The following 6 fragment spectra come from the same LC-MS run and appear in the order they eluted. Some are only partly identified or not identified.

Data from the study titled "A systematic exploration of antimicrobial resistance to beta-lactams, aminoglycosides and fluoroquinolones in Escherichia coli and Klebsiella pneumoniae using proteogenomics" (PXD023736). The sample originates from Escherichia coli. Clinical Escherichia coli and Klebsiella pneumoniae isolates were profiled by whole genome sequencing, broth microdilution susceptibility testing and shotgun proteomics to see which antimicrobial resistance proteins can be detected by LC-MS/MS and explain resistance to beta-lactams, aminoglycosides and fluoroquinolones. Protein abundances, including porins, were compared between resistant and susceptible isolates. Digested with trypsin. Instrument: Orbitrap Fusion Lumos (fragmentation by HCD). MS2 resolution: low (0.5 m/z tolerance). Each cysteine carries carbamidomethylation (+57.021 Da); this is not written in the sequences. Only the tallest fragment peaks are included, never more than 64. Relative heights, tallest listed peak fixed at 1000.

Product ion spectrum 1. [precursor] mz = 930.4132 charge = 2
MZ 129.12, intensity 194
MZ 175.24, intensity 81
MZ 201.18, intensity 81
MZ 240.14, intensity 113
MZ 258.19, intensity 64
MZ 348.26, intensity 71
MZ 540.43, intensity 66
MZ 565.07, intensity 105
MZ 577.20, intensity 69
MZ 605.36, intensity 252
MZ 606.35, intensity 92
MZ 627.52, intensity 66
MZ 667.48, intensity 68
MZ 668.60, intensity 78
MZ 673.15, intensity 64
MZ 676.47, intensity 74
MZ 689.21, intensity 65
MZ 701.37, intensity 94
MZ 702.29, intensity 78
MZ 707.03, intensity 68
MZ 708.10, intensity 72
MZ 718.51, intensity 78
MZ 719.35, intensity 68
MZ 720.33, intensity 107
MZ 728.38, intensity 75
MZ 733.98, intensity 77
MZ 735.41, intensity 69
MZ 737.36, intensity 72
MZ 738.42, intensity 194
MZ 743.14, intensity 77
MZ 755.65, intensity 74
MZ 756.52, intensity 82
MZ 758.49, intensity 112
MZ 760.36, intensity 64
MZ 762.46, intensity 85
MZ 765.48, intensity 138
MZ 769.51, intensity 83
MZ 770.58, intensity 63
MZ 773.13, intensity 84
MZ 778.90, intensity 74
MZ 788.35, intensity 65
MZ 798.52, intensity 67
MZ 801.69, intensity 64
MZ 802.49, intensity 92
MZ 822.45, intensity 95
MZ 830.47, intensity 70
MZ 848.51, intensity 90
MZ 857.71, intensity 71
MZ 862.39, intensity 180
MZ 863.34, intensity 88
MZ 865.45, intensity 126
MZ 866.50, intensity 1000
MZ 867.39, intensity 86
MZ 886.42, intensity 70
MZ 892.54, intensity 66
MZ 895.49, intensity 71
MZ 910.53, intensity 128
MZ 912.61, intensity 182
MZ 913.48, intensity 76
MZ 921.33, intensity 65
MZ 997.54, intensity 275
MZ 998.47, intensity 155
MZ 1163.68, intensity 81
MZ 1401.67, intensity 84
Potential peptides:
* AEEKPGRNDPCPCGSGK selected as M+1, probability 0.90
Protein: Uncharacterized protein YecA (yecA, P0AD05); Protein positions: 197-213; Species: Escherichia coli; Residues whose order the peaks leave open: A1-E2, E3-K4, P5-D9, P10-C11, P12-C13, G14-K17
Ions assigned:
  997.54 b9
  605.36 y6
  129.12 y1-H2O
  862.39 y8
  998.47 b9 13C
  765.48 y7 or y14²⁺
  865.45 b8-NH3
  701.37 y13²⁺
  606.35 y6 13C
  863.34 y8 13C
  1401.67 y13
  756.52 b13²⁺ or y14-H2O²⁺
  201.18 b2
  348.26 y4

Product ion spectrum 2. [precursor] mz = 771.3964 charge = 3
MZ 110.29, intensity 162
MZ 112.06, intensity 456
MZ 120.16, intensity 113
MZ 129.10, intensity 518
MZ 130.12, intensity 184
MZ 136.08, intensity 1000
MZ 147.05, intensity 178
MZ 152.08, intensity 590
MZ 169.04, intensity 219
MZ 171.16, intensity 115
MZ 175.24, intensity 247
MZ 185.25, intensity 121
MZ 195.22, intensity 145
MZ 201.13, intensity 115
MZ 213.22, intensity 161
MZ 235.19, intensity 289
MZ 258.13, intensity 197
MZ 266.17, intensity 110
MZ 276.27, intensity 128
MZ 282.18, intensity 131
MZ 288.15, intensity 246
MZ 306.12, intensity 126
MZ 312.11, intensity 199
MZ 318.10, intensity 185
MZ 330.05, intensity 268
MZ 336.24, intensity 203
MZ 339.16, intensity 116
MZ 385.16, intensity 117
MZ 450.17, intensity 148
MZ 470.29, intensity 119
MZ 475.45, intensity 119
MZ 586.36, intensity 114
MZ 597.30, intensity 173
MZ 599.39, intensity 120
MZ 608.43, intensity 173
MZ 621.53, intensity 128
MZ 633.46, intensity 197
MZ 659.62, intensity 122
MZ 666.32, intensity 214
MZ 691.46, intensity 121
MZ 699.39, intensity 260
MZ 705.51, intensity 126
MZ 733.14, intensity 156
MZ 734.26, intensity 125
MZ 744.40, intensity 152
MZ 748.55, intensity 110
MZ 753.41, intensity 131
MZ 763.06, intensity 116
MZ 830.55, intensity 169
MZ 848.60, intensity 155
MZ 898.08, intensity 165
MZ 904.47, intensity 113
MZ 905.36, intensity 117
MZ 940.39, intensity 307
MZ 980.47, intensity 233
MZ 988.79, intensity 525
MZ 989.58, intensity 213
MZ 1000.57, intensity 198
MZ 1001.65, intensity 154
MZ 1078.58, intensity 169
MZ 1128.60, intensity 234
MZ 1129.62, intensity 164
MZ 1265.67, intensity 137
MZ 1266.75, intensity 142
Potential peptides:
* TPHPALTEAKHQQQFFQFR selected as M+1, probability 0.95
Protein: Beta-galactosidase (lacZ, Q8X685); Protein positions: 613-631; Species: Escherichia coli; Residues whose order the peaks leave open: T1-H3, L6-E8, A9-K10, Q17-F18
Ions assigned:
  988.79 y16²⁺
  940.39 y15²⁺
  175.24 y1
  1128.60 y8
  336.24 b3
  1000.57 y7
  633.46 y9²⁺
  597.30 y4
  1129.62 y8 13C
  110.29 H immonium
  733.14 y11²⁺
  1001.65 y7 13C
  744.40 y5
  450.17 y3
  1265.67 y9
  659.62 y16³⁺
  599.39 b6-H2O
  171.16 a2
  904.47 y14²⁺
  120.16 F immonium

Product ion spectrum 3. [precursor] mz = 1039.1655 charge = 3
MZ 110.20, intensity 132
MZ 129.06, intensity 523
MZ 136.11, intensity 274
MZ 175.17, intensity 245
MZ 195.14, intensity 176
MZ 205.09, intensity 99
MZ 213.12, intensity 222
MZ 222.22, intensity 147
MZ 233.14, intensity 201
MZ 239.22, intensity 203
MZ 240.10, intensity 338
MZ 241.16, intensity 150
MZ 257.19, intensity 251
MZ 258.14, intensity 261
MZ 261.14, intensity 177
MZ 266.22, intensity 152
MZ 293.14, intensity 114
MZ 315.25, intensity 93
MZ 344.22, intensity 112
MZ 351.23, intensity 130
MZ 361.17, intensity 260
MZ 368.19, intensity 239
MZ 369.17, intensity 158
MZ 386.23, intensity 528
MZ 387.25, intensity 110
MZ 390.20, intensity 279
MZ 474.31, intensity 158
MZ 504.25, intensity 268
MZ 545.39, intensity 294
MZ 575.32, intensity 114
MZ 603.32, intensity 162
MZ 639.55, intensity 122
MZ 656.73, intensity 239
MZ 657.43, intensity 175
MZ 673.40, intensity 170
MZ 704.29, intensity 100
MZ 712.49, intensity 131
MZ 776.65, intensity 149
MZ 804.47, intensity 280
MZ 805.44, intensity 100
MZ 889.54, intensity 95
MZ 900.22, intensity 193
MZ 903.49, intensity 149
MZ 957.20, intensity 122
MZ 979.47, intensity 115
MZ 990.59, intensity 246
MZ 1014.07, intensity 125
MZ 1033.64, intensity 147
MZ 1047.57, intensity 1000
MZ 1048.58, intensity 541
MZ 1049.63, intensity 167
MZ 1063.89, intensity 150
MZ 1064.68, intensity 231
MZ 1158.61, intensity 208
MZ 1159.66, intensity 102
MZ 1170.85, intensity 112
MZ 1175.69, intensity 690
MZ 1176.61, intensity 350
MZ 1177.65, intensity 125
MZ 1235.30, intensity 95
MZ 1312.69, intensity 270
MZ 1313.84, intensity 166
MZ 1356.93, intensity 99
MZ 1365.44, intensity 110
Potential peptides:
* KQEPYENVTLDVEEQHQGSVMQALGER selected as M+1, probability 0.65
* KQEPYENVTLDVEEQHQ[+0.9840]GSVMQALGER, probability 0.15
* KQEPYENVTLDVEEQ[+0.9840]HQGSVMQALGER, probability 0.05
Protein: Large ribosomal subunit assembly factor BipA (bipA, P0A3B3); Protein positions: 396-422; Species: Escherichia coli
Ions assigned, taking the likeliest candidate:
  1047.57 y10
  1175.69 y11
  1048.58 y10 13C
  386.23 b3
  129.06 b2²⁺
  1176.61 y11 13C
  240.10 b2-NH3
  545.39 y5
  804.47 y7
  136.11 Y immonium
  1312.69 y12
  361.17 y3
  257.19 b2
  990.59 y9
  175.17 y1
  368.19 b3-H2O
  1158.61 y11-NH3
  239.22 b2-H2O
  673.40 y6
  1313.84 y12 13C
  474.31 y4
  903.49 y8
  110.20 H immonium
  957.20 y17²⁺
  344.22 y3-NH3
  1170.85 y21²⁺
  1365.44 y24²⁺
  387.25 b3 13C
  1159.66 y11-NH3 13C
  805.44 y7 13C
  1235.30 y22²⁺
  889.54 b7

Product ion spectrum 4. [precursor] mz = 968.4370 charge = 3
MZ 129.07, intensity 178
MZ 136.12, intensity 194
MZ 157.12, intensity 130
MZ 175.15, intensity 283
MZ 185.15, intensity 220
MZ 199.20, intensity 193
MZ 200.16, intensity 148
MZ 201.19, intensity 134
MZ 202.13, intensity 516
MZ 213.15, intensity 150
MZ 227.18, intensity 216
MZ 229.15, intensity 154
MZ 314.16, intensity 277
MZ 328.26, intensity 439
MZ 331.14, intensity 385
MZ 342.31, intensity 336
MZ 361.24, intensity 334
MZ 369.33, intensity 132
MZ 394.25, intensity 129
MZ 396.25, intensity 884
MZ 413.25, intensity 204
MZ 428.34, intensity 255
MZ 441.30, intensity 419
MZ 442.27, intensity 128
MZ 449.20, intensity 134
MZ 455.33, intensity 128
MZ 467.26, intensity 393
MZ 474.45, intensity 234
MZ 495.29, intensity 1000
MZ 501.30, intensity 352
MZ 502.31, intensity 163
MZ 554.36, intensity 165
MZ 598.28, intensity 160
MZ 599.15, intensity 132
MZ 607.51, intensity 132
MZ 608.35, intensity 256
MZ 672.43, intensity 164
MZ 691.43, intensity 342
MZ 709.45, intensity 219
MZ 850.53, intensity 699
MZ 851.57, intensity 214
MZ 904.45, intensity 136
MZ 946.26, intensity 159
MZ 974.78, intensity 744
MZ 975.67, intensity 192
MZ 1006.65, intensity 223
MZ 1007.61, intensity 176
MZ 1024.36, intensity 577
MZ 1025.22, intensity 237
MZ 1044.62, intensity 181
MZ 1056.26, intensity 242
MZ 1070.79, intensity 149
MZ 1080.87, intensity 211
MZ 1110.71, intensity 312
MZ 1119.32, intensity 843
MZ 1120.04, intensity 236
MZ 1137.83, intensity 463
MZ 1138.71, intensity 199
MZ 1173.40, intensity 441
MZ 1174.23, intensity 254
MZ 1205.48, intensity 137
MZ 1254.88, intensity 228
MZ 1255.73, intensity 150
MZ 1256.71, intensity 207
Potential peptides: unassigned

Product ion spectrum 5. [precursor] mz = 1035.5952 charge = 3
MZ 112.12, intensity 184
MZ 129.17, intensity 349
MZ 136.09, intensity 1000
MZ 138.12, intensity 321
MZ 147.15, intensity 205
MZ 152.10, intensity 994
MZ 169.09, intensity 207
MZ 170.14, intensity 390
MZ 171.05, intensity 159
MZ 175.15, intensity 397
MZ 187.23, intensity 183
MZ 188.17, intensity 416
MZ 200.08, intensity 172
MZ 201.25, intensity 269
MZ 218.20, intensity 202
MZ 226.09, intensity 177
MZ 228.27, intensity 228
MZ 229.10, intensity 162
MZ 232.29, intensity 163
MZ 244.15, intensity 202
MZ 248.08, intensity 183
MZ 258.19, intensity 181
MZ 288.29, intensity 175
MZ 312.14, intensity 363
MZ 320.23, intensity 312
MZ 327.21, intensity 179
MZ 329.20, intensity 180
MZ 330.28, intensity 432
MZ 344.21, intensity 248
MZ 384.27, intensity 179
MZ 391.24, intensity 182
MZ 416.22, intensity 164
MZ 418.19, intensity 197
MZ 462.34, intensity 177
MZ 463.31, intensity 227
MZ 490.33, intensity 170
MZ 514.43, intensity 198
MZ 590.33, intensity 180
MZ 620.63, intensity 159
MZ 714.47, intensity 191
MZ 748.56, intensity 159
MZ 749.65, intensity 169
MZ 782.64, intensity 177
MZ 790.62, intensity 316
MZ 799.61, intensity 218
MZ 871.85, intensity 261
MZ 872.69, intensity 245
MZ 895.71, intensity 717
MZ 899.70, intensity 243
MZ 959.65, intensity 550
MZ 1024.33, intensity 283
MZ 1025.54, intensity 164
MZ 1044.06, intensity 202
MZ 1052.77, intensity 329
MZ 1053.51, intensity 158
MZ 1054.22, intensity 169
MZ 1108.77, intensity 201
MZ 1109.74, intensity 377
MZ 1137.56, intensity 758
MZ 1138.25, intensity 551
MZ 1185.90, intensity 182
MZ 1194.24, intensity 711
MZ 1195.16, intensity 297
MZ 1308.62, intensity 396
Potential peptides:
* GVYAVEVLGLGEKPLPGVAN[+0.9840]IGTRPTVAGIR, probability 0.50
Ions assigned:
  136.09 Y immonium
  1137.56 y23²⁺
  895.71 y18²⁺
  1194.24 y24²⁺
  959.65 y19²⁺
  175.15 y1
  1308.62 y26²⁺
  129.17 a2
  1052.77 y21²⁺
  790.62 y16²⁺
  320.23 b3
  1024.33 y20²⁺
  514.43 y10²⁺
  391.24 b4
  258.19 y5²⁺
  327.21 y3-H2O
  462.34 a5
  288.29 y2
  490.33 b5
  416.22 y4

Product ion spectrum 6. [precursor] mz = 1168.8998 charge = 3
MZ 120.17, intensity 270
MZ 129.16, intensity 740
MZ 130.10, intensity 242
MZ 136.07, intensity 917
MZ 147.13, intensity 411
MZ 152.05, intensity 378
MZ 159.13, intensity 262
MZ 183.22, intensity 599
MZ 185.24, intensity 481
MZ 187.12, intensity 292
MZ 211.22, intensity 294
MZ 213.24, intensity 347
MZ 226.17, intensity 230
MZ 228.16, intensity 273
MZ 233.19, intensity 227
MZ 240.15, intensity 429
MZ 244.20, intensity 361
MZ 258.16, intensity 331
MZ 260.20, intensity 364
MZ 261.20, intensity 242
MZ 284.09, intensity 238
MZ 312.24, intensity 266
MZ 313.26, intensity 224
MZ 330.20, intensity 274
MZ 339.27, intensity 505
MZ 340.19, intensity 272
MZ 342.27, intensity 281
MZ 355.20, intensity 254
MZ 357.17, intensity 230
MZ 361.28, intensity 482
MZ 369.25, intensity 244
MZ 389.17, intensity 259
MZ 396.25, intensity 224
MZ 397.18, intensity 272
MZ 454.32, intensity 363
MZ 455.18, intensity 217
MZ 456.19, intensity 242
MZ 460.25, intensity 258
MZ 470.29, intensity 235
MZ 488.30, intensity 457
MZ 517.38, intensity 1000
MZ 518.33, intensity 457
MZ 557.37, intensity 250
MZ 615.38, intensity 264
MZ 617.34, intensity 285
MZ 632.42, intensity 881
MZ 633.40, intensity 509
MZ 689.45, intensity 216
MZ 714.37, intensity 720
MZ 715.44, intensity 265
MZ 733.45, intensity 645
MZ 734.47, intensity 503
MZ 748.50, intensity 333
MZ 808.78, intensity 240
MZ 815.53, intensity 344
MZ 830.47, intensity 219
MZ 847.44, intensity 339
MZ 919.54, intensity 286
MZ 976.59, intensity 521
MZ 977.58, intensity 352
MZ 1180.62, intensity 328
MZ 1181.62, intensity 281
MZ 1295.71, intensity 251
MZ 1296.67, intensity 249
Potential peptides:
* LVEKYDVSTTGTGGGGGEYPLQDGFGWTN[+0.9840]GVTLK, probability 0.98
Protein: Putative periplasmic trehalase (treA, Q8XDH7); Protein positions: 490-523; Species: Escherichia coli; Residues whose order the peaks leave open: L1-V2, Y5-D6, S8-Q22, G24-F25
Ions assigned:
  517.38 y5
  136.07 Y immonium
  632.42 y6
  129.16 y1-H2O
  733.45 y7
  976.59 y9
  361.28 y3
  185.24 a2
  518.33 y5 13C
  147.13 y1
  260.20 y2
  977.58 y9 13C
  213.24 b2
  847.44 b7
  748.50 b6
  1180.62 y11
  919.54 y8
  342.27 b3
  1181.62 y11 13C
  120.17 F immonium
  615.38 b5-H2O or y6-NH3
  159.13 W immonium
  460.25 y4
  1295.71 y12
  1296.67 y12 13C
  470.29 b4
  830.47 b7-NH3